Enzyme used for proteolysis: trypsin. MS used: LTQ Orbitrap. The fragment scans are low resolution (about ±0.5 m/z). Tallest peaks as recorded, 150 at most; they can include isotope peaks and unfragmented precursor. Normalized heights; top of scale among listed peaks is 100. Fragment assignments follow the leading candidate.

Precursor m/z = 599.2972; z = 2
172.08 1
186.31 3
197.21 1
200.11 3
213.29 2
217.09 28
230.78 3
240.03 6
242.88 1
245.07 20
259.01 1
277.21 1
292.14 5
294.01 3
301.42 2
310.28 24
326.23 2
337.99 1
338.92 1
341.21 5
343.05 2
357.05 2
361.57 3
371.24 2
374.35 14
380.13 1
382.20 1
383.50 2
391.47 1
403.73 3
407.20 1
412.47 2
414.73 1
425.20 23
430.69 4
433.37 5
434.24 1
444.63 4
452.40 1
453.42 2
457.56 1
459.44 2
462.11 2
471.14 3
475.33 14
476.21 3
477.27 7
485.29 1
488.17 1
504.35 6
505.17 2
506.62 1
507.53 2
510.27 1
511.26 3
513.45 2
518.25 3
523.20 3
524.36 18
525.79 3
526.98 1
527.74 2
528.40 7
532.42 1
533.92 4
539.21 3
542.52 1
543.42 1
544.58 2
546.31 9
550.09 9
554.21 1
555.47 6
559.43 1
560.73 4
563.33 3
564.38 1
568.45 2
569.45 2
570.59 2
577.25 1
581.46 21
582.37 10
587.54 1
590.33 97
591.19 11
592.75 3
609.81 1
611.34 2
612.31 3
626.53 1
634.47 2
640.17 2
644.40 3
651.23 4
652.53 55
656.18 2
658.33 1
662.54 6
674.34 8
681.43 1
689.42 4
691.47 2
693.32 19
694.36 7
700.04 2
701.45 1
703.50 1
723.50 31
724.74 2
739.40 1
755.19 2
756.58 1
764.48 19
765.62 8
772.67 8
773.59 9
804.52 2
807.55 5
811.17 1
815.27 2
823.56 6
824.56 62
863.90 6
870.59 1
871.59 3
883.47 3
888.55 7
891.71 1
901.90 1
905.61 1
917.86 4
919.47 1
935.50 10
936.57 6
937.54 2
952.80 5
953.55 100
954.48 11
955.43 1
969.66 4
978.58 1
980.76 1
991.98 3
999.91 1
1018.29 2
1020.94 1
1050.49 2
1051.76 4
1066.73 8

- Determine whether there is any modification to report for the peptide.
  Yes (a heavy SILAC label on R10).

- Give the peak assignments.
    310.28 y2 +ER(+6.02)
  425.20 y3 +D
  524.36 y4 +V
  652.53 y5 +Q
  723.50 y6 +A
  824.56 y7 +T
  953.55 y8 +E
  1066.73 y9 +I
  245.07 b2 +MI
  374.35 b3 +E
  475.33 b4 +T
  546.31 b5 +A
  674.34 b6 +Q
  773.59 b7 +V
  888.55 b8 +D
  807.55 y7-NH3
  935.50 y8-H2O
  528.40 b5-H2O
  217.09 a2
  590.33 precursor-H2O++
  476.21 b4 iso1
  954.48 y8 iso1

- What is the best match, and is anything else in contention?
  MIETAQVDER(+6.02)
Confidence in the match: very strong
Other candidates: nothing close

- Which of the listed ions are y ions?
  y2, y3, y4, y5, y6, y7, y8 and y9.

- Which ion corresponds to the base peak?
  m/z: 953.55 | Ion: y8 | Description: the last 8 residues (ETAQVDER), charge 1+

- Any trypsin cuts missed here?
  None.